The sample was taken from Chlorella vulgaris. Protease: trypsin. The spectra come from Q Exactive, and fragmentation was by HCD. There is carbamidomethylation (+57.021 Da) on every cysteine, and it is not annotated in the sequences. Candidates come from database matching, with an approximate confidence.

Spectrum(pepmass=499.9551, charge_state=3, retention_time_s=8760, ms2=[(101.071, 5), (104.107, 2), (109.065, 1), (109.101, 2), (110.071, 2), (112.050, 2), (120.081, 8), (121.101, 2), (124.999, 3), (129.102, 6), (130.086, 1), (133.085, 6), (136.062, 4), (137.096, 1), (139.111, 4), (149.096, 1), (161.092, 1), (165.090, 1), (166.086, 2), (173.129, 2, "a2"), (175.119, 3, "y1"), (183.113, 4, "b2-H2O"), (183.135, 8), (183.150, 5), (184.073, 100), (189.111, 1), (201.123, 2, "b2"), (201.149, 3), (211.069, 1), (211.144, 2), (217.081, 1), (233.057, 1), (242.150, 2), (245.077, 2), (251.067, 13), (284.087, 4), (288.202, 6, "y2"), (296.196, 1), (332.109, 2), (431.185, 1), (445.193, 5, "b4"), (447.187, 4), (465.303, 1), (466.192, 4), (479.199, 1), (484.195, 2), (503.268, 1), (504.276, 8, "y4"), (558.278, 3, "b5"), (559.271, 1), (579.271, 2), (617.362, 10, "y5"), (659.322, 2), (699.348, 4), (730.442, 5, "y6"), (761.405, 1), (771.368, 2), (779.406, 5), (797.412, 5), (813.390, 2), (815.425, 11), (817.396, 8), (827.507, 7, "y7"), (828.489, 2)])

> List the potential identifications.
LSDEILPLLSELR
Reliability: almost certain

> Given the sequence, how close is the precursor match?
m/z calculated: 499.9556. Resulting error: -1.0 ppm.

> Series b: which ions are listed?
b2, b4 and b5.

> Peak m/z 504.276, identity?
m/z 504.276, ion y4, the last 4 residues (SELR), charge 1+.